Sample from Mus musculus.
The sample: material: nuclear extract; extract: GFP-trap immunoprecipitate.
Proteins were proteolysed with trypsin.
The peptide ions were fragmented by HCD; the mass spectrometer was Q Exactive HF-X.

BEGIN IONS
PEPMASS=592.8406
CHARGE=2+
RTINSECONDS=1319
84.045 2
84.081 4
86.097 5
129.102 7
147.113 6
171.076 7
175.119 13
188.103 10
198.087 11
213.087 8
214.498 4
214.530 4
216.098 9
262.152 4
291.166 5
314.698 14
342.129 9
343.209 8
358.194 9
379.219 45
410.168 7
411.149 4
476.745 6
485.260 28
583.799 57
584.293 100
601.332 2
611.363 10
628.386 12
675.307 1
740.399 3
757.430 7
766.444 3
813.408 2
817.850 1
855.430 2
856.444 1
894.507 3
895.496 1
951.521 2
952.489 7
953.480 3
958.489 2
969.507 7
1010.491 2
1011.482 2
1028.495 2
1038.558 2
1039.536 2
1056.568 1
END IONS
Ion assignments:
m/z 147.113: y(1)
m/z 291.166: y(3)
m/z 958.489: y(9)
m/z 766.444: b(7)
m/z 894.507: b(8)
m/z 951.521: b(9)
m/z 1038.558: b(10)
m/z 129.102: y(1)-H2O
m/z 84.045: imm Q-NH3
m/z 84.081: imm K-NH3
m/z 86.097: imm L/I
Best match: LLTRNPAQGSK
ID confidence: fairly confident, 90%
Runners-up: none in contention
PTMs: none; Chemical formula: C50H89N17O16; Monoisotopic mass: 1183.6673 Da; Intensity explained: 8%; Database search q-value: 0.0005; Source protein: Pyrroline-5-carboxylate reductase 2 (Pycr2, Q922Q4); Protein positions: 308-318; Species: Mus musculus; Precursor neutral mass: 1183.667 Da; Order not fixed by the main ion series: T3-A7